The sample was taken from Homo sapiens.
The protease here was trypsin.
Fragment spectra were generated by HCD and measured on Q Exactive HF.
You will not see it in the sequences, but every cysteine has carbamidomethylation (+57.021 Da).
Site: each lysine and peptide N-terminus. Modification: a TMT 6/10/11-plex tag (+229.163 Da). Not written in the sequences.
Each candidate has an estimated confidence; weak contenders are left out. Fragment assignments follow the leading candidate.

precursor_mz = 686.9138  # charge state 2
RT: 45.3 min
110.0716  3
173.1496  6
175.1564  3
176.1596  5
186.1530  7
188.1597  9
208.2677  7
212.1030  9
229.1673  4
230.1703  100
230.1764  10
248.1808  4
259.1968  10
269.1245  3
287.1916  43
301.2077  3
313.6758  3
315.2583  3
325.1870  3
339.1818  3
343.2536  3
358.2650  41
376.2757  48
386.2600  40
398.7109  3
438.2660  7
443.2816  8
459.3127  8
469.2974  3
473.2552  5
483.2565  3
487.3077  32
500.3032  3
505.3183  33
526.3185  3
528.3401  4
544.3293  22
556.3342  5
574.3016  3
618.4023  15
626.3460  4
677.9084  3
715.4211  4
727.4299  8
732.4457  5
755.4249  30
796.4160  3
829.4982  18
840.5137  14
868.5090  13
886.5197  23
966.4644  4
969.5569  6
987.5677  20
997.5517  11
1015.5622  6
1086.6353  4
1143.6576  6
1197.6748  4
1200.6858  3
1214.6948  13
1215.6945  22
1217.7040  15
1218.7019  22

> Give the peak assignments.
376.2757 y1; 505.3183 y2; 618.4023 y3; 732.4457 y4; 829.4982 y5; 886.5197 y6; 987.5677 y7; 1086.6353 y8; 287.1916 b1; 386.2600 b2; 487.3077 b3; 544.3293 b4; 755.4249 b6; 868.5090 b7; 997.5517 b8; 715.4211 y4-NH3; 969.5569 y7-H2O; 469.2974 b3-H2O; 526.3185 b4-H2O; 259.1968 a1; 358.2650 a2; 459.3127 a3; 727.4299 a6; 840.5137 a7; 677.9084 precursor-H2O^2; 212.1030 int(PN); 269.1245 int(GPN); 325.1870 int(PNI); 230.1703 tag ion

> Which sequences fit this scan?
GVTGPNIEK, probability 0.99

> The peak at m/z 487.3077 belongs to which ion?
What appears at m/z 487.3077 is b3, namely the first 3 residues (GVT), charge 1+.

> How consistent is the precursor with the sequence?
Expected m/z 686.9137; deviation +0.2 ppm.

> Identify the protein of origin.
Isoform 2 of SPATS2-like protein (SPATS2L, Q9NUQ6-2), residues 146 to 154.

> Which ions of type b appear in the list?
b1, b2, b3, b4, b6, b7 and b8.